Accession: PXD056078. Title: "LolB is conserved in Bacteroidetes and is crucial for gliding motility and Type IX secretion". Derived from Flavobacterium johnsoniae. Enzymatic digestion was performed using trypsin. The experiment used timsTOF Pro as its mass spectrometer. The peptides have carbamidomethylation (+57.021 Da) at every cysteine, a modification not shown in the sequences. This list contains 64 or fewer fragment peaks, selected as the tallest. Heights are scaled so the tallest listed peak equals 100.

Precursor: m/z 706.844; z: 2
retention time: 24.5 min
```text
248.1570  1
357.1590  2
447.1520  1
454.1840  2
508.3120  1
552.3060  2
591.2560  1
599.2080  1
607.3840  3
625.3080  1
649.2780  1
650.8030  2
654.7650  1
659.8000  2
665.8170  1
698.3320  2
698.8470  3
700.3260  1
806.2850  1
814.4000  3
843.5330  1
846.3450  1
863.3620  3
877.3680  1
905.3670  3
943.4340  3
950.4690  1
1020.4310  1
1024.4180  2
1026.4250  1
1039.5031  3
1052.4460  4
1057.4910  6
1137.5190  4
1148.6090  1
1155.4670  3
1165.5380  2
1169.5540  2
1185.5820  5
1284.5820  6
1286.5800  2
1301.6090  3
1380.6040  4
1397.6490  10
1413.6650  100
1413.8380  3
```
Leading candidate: KDMSNDDVFITK
How sure: 0.80
Lower-ranked matches: something unlisted (prob. 0.20)
Neutral mass: 1411.673 Da
Ion assignments:
248.1570 y2
508.3120 y4
607.3840 y5
1169.5540 y10
1284.5820 y11
806.2850 b7
905.3670 b8
1052.4460 b9
1165.5380 b10
357.1590 b3-H2O
698.3320 parent-NH3++